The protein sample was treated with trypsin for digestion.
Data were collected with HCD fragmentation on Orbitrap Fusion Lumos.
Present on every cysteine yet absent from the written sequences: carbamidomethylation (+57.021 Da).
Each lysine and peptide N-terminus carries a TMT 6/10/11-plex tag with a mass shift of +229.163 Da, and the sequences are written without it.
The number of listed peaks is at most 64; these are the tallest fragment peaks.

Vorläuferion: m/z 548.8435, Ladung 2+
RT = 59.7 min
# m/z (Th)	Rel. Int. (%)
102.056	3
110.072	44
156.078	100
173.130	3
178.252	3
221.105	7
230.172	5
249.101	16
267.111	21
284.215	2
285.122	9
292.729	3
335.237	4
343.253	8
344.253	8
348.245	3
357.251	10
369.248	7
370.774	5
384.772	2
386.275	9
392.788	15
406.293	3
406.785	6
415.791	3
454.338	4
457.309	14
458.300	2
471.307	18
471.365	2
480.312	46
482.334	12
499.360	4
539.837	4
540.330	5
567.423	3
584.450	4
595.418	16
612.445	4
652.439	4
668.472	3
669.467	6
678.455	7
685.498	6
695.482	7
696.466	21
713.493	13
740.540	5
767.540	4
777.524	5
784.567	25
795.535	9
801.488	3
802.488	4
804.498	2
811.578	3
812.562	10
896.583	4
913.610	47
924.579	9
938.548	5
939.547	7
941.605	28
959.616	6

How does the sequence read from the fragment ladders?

For the precursor at m/z 548.8435 in charge state 2+, the neutral mass is 1095.672 Da.

b series (read from the N-terminus; start 1.007, a proton):
b1 386.275: +385.268 = R with the terminal +229.16
b2 499.360: +113.085 = L/I
b3 612.445: +113.085 = L/I
b4 713.493: +101.048 = T
b5 812.562: +99.069 = V
b6 941.605: +129.043 = E
How far from the last b ion to MH+ minus water? 137.06 = H

For the matched peptide, RLITVEH, the calculated mass is 1095.660 Da. The masses do not tell L from I, so that choice is not read from the ladders.

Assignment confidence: 99%
Fragment ions:
m/z 156.078: y1
m/z 285.122: y2
m/z 386.275: b1
m/z 499.360: b2
m/z 612.445: b3
m/z 713.493: b4
m/z 357.251: b4^2+
m/z 812.562: b5
m/z 406.785: b5^2+
m/z 941.605: b6
m/z 471.307: b6^2+
m/z 267.111: y2-H2O
m/z 482.334: b2-NH3
m/z 595.418: b3-NH3
m/z 695.482: b4-H2O
m/z 696.466: b4-NH3
m/z 348.245: b4-H2O^2+
m/z 795.535: b5-NH3
m/z 924.579: b6-NH3
m/z 471.365: a2
m/z 584.450: a3
m/z 685.498: a4
m/z 784.567: a5
m/z 913.610: a6
m/z 539.837: precursor-H2O^2+
m/z 540.330: precursor-NH3^2+
m/z 102.056: imm(E)
m/z 110.072: imm(H)
m/z 230.172: tag ion